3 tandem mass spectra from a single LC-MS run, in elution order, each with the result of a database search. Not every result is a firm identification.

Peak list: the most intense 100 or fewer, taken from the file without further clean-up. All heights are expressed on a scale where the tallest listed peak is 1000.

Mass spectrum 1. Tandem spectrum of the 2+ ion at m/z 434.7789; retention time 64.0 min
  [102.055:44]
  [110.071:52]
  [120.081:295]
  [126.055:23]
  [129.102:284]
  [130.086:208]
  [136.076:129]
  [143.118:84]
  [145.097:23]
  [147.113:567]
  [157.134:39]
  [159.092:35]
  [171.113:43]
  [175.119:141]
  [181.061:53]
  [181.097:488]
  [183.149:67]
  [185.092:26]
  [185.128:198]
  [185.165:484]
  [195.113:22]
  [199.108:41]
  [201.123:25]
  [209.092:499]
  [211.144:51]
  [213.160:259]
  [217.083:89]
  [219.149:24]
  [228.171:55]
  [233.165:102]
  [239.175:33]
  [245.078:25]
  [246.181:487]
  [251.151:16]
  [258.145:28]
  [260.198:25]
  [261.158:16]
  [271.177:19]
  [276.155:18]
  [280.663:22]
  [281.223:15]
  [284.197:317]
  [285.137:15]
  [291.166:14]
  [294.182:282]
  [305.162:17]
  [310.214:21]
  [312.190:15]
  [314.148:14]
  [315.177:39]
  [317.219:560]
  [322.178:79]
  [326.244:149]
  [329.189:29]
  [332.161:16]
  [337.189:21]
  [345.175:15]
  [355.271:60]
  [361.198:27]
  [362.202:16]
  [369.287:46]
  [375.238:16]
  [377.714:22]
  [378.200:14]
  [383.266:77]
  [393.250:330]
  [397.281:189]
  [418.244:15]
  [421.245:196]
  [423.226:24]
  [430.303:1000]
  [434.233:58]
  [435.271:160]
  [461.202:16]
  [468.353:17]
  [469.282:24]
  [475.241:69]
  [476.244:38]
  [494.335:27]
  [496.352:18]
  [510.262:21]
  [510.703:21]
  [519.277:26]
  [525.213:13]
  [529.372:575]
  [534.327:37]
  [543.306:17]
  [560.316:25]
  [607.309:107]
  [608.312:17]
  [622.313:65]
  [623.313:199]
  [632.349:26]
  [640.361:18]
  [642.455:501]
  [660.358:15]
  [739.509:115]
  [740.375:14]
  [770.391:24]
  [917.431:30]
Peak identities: 147.113 [y1 +K] | 246.181 [y2 +V] | 317.219 [y3 +A] | 430.303 [y4 +L] | 529.372 [y5 +V] | 642.455 [y6 +L] | 739.509 [y7 +P] | 129.102 [y1-H2O] | 130.086 [y1-NH3] | 228.171 [y2-H2O] | 209.092 [b2-H2O] | 322.178 [b3-H2O] | 421.245 [b4-H2O] | 534.327 [b5-H2O] | 102.055 [a1] | 199.108 [a2] | 312.190 [a3] | 143.118 [internal-AV-CO] | 157.134 [internal-LA-CO] | 171.113 [internal-AV] | 183.149 [internal-PL-CO] | 185.128 [internal-LA] | 185.165 [internal-LV-CO] | 211.144 [internal-PL] | 213.160 [internal-LV] | 284.197 [internal-VLA] | 310.214 [internal-PLV] | 326.244 [internal-LVL] | 383.266 [internal-VLAV] | 397.281 [internal-LVLA] | 494.335 [internal-PLVLA]
ID: EPLVLAVK (prob. 0.99)
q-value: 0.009; Protein match: DNA/RNA non-specific endonuclease/pyrophosphatase/phosphodiesterase domain-containing protein (g.23643, A0A1B6F9M6)

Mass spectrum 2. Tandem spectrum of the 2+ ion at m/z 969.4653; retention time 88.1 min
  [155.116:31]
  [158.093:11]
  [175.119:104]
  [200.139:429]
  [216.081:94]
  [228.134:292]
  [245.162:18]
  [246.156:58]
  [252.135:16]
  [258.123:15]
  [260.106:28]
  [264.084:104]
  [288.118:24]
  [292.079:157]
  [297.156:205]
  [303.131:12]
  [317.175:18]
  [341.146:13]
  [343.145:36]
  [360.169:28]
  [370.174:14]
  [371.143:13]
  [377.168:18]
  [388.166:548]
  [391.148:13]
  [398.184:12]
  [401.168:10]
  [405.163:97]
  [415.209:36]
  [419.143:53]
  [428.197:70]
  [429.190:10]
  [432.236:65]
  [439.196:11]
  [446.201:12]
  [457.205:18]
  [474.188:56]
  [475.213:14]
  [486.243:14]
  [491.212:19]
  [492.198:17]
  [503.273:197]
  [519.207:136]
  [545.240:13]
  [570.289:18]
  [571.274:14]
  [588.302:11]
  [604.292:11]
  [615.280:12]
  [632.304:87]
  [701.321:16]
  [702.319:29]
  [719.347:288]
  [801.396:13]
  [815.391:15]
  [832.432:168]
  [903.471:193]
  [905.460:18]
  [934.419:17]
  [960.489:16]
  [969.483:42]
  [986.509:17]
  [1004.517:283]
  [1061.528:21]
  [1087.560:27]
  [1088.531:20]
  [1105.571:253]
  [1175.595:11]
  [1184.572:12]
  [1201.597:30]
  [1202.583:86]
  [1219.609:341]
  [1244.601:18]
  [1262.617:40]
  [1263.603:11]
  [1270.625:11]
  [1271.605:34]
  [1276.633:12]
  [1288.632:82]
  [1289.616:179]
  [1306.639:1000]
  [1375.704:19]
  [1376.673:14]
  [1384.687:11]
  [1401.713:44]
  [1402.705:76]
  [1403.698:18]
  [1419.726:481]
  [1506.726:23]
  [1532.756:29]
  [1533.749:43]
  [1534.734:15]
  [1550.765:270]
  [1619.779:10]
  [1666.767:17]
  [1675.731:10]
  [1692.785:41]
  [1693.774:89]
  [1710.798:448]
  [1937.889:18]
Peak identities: -
ID: not identified

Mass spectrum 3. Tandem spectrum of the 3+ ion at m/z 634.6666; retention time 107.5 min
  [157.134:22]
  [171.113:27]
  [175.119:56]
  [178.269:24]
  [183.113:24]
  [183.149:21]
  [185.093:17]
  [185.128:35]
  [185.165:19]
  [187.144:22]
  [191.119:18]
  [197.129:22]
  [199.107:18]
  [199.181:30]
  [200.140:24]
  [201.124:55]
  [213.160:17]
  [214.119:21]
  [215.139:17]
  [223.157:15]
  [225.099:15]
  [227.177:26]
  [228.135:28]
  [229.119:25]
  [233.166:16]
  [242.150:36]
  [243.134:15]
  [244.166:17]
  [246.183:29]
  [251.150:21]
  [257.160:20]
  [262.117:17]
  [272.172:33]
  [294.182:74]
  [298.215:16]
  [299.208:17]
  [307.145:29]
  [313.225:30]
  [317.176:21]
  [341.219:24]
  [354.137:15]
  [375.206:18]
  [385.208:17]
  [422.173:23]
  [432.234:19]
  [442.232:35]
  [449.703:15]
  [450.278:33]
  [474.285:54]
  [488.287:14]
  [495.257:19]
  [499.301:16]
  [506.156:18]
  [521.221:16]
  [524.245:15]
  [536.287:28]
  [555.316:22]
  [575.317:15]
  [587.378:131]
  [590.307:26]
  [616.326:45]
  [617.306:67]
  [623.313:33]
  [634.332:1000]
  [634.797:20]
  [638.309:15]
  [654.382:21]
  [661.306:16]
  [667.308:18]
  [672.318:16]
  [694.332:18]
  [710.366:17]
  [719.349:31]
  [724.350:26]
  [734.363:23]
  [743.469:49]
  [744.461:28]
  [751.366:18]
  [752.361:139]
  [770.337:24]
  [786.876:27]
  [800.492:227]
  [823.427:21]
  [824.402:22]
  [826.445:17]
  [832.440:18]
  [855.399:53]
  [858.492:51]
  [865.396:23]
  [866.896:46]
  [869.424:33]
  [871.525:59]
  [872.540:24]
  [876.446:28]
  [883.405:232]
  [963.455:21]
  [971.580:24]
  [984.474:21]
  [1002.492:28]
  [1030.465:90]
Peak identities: -
ID: no peptide assigned
Some peaks fit a peptide that may have been co-isolated: DLGIHSEMFAGGVIDLVK (3+, m/z 634.33): 229.119 [b2] | 246.183 [y2] | 536.287 [b5] | 587.378 [y5] | 623.313 [b6] | 743.469 [y7] | 752.361 [b7] | 800.492 [y8] | 871.525 [y9] | 1030.465 [b9]

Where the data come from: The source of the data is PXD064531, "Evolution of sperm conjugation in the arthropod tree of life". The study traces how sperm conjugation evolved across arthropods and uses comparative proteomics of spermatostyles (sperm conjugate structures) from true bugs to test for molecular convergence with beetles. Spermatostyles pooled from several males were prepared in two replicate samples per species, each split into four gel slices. The sample: organism: Cuerna striata; material: spermatostyles (pooled from several males); extract: SDS-PAGE gel slice, in-gel tryptic digest; fraction: gel slice 3. Digested with trypsin. Instrument for these spectra: Orbitrap Fusion Lumos.